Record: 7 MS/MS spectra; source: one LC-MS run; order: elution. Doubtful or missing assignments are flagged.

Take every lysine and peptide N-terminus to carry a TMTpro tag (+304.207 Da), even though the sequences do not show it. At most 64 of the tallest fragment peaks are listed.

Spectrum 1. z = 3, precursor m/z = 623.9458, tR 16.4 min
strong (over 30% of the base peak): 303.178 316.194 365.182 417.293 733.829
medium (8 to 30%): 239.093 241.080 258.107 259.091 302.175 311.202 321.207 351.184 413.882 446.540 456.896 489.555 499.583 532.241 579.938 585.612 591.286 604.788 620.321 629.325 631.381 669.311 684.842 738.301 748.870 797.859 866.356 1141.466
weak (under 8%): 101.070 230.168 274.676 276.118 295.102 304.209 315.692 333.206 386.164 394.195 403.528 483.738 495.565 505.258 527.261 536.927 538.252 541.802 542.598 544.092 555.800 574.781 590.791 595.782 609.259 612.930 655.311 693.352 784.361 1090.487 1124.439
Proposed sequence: SRT[+79.9663]PSASHEEQQE
Conf.: fairly high
Other possibilities: none
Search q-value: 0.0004 | Order taken from the database: S1-R2, P4-H8, Q12-E13
Identified fragments: 101.070 imm Q, 258.107 y2-18, 259.091 y2-17, 274.676 b2^2, 276.118 y2, 316.194 b3-98^2, 365.182 b3^2, 386.164 y3-18, 483.738 b6-18^2, 555.800 b8-98^2, 591.286 precursor-98^3, 595.782 b8-18^2, 604.788 b8^2, 609.259 internal-PSASHE, 620.321 b9-98^2, 631.381 b3-98, 669.311 b9^2, 684.842 b10-98^2, 733.829 b10^2, 748.870 b11-98^2, 797.859 b11^2, 1124.439 y10-17, 1141.466 y10

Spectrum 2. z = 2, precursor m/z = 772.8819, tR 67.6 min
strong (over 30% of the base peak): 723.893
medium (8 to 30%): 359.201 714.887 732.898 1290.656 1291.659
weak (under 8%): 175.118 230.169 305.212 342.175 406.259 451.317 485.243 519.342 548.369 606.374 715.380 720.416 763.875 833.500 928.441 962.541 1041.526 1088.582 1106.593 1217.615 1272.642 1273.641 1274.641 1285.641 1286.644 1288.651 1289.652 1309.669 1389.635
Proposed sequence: TISNLEGS[+79.9663]PSR
Conf.: high
Other possibilities: none
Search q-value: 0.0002 | Order taken from the database: G7-S8, P9-S10
Identified fragments: 175.118 y1, 305.212 tag ion, 342.175 y3-17, 359.201 y3, 406.259 b1, 485.243 y5-98, 519.342 b2, 606.374 b3, 720.416 b4, 723.893 precursor-98^2, 763.875 precursor-18^2, 833.500 b5, 928.441 y9-98, 962.541 b6, 1041.526 y10-98, 1088.582 b8-98

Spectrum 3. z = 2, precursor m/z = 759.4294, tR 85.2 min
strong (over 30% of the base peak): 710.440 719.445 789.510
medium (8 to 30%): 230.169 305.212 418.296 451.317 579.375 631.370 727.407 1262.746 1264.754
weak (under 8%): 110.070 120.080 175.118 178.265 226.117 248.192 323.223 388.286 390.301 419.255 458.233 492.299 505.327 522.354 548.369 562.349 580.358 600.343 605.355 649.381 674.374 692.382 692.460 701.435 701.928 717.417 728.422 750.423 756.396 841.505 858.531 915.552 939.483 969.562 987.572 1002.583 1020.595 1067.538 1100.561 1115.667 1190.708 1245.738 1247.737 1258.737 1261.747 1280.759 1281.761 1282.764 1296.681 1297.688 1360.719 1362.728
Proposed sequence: ISGS[+79.9663]PLQK
Conf.: high
Other possibilities: none
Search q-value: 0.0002 | Order taken from the database: none
Identified fragments: 305.212 tag ion, 390.301 a1, 418.296 b1, 451.317 y1, 505.327 b2, 562.349 b3, 579.375 y2, 631.370 b4-98, 692.460 y3, 710.440 precursor-98^2, 728.422 b5-98, 750.423 precursor-18^2, 789.510 y4, 841.505 b6-98, 858.531 y5-98, 915.552 y6-98, 939.483 b6, 969.562 b7-98, 1002.583 y7-98, 1067.538 b7, 1100.561 y7

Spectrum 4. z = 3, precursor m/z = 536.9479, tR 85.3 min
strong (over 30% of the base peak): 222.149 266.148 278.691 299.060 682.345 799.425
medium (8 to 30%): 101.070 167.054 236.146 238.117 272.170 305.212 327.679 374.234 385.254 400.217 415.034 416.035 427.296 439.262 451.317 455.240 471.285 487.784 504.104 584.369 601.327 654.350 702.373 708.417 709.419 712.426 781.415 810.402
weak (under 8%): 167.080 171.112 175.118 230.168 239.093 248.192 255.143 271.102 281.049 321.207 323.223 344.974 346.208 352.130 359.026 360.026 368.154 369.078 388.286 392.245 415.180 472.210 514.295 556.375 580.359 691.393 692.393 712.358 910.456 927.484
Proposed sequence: S[+79.9663]PLQPTSEIPR
Conf.: high
Other possibilities: none
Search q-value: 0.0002 | Order taken from the database: P2-L3
Identified fragments: 101.070 imm Q, 175.118 y1, 255.143 y2-17, 272.170 y2, 305.212 tag ion, 385.254 y3, 400.217 y7^2, 415.180 internal-PTSE, 455.240 y8-18^2, 471.285 b2-98, 472.210 b1, 514.295 y4, 584.369 b3-98, 601.327 y5, 654.350 a3, 682.345 b3, 702.373 y6, 712.426 b4-98, 781.415 y7-18, 799.425 y7, 810.402 b4, 910.456 y8-17, 927.484 y8

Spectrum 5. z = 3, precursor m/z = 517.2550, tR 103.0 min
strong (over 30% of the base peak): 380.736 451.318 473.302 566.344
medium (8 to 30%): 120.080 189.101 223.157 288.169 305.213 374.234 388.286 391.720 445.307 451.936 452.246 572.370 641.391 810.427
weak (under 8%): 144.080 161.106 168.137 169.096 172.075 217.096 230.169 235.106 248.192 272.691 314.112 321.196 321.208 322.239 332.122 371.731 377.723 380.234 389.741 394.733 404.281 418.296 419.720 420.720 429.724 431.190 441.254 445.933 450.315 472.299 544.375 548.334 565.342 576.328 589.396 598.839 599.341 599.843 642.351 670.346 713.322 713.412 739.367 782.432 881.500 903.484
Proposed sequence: S[+79.9663]VVS[+79.9663]FDK
Conf.: high
Other possibilities: none
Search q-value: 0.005 | Order taken from the database: S1-V3
Identified fragments: 120.080 imm F, 305.213 tag ion, 391.720 y4-98^2, 441.254 y5-98^2, 451.318 y1, 473.302 b2-98, 548.334 y2-18, 566.344 y2, 572.370 b3-98, 642.351 a3, 670.346 b3, 713.412 y3, 739.367 b4-98, 782.432 y4-98, 881.500 y5-98

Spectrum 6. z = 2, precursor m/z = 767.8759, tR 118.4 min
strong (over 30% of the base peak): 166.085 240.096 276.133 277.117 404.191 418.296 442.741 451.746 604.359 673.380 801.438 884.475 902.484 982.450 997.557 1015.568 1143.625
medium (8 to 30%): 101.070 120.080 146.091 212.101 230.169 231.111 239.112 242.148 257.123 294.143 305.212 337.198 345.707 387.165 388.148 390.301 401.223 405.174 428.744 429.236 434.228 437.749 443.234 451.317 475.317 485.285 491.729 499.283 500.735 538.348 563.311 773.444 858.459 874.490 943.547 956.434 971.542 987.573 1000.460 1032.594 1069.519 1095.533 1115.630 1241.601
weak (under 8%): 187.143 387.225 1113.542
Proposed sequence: LGES[+79.9663]QTLQQF
Conf.: high
Other possibilities: none
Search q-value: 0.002 | Order taken from the database: S4-T6
Identified fragments: 101.070 imm Q, 120.080 imm F, 166.085 y1, 242.148 internal-LQ, 257.123 internal-QQ, 276.133 y2-18, 277.117 y2-17, 294.143 y2, 305.212 tag ion, 390.301 a1, 404.191 y3-18, 405.174 y3-17, 418.296 b1, 475.317 b2, 604.359 b3, 673.380 b4-98, 801.438 b5-98, 902.484 b6-98, 982.450 b6-18, 1000.460 b6, 1015.568 b7-98, 1095.533 b7-18, 1113.542 b7, 1143.625 b8-98, 1241.601 b8

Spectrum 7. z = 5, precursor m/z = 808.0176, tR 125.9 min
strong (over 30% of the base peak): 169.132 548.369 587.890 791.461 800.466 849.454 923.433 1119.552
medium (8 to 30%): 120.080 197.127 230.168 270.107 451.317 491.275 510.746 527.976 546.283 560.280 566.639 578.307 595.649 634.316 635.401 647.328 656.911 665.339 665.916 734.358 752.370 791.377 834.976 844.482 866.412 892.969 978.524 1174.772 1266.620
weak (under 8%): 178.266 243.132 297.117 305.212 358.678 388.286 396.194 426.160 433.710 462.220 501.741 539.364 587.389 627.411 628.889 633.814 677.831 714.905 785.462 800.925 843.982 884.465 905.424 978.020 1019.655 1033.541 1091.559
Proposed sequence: ADSSSGGGPVFSSTGILEQGLSPGDSS[+79.9663]PPKPK
Conf.: medium
Other possibilities: ADSSSGGGPVFSSTGILEQGLSPGDS[+79.9663]SPPKPK (very low)
Localization is not certain.
Identified fragments (best match): 120.080 imm F, 169.132 internal-PV-28, 197.127 internal-PV, 243.132 internal-LE, 270.107 internal-PGD, 305.212 tag ion, 451.317 y1, 491.275 b2, 539.364 y4^2, 548.369 y2, 566.639 y10^3, 578.307 b3, 587.890 y5^2, 595.649 y11^3, 627.411 internal-PPK, 647.328 b4-18, 665.339 b4, 665.916 y7-98^2, 714.905 y7^2, 734.358 b5-18, 752.370 b5, 791.377 b6-18, 800.466 y10-98^2, 800.925 y9^2, 843.982 y11-98^2, 844.482 y11-98^2 M+1, 849.454 y10^2, 866.412 b7, 884.465 y11-17^2, 892.969 y11^2, 905.424 b8-18, 923.433 b8, 978.020 y13^2, 978.524 y13^2 M+1, 1033.541 y14-17^2, 1091.559 a10, 1119.552 b10, 1174.772 y5, 1266.620 b11

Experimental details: Phosphoproteomics runs (pSer/pThr/pTyr) of TMT-labelled multiplexed samples, acquired in several TMT batches, each fractionated before LC-MS. Sample conditions: fraction: 5. Proteins were digested with trypsin. For these spectra the fragmentation method was HCD.